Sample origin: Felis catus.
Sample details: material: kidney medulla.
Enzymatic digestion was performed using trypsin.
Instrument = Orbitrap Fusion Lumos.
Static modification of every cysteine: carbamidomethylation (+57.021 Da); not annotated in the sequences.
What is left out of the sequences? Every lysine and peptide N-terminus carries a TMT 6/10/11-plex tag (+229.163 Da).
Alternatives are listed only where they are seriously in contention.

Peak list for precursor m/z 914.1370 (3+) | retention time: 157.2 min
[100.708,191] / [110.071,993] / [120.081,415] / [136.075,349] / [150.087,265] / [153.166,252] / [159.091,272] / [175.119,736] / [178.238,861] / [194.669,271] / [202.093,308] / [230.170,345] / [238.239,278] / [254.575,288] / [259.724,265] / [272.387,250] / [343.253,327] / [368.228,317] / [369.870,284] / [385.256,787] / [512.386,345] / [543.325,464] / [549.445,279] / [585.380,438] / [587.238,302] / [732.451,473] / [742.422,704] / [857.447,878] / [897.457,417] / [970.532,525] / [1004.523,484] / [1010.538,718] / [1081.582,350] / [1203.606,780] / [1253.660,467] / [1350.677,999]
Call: LLEFYDATAHFAQGLEMAQLSR 99%
Mods: only the fixed ones | Elemental formula: C121[13C]4H191N30[15N]O36S | Calculated mass: 2739.3893 Da | Share of listed intensity explained: 50% | Bonds covered: 11 of 21 | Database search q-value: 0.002 | Protein match: Conserved oligomeric Golgi complex subunit 7 (COG7, A0ABI7ZMU3) | Species: Felis catus | Precursor neutral mass: 2739.389 Da | Residues the ladder does not order: L2-E3, Y5-D6, T8-A9, A12-Q13, L15-S21
Peak assignments: 1350.677 y12 | 110.071 imm H | 1203.606 y11 | 175.119 y1 | 1010.538 b6 | 1004.523 y9 | 732.451 b4 | 1253.660 b9 | 585.380 b3 | 897.457 b14(2+) | 120.081 imm F | 1081.582 b7 | 136.075 imm Y | 230.170 cleaved tag | 343.253 b1